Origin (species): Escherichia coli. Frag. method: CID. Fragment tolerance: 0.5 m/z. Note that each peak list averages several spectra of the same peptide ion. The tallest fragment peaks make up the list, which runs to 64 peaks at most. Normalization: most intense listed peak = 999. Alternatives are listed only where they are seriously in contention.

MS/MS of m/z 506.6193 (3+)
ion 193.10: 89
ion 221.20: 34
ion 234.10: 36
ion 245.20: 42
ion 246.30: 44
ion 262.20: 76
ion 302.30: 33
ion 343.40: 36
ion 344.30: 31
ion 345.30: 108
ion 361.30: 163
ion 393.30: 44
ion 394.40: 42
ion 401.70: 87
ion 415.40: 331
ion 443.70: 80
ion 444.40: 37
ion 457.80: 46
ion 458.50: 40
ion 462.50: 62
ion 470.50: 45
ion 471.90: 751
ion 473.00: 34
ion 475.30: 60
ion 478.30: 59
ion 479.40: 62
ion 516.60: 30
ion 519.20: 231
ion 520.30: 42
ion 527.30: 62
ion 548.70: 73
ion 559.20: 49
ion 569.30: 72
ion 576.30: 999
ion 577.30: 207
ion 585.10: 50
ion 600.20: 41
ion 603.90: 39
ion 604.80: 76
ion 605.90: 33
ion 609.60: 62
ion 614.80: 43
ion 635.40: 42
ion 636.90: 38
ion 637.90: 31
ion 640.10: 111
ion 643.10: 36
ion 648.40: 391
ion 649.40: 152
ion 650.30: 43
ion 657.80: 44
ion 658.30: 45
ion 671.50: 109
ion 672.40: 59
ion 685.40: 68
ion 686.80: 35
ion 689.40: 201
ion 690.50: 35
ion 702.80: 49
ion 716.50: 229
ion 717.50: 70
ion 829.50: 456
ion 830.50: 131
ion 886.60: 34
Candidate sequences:
1. RGELLFLIGGNGSGK	high, 99%
PTMs: none; Chemical formula: C67H112N20O20; Theoretical neutral mass: 1516.8362 Da; Intensity explained: 57%; From protein: ABC transporter ATP-binding/permease protein YojI (yojI, P33941); Protein's organism: Escherichia coli; Order taken from the database: R1-L5, G10-K15
Matched peaks: y6 519.20 | y7 576.30 | y8 689.40 | y8++ 345.30 | y9++ 401.70 | y10++ 475.30 | b5 569.30 | b6 716.50 | b7 829.50 | b7++ 415.40 | b8++ 471.90 | y6 iso1 520.30 | y7 iso1 577.30 | y8 iso1 690.50 | b6 iso1 717.50 | b7 iso1 830.50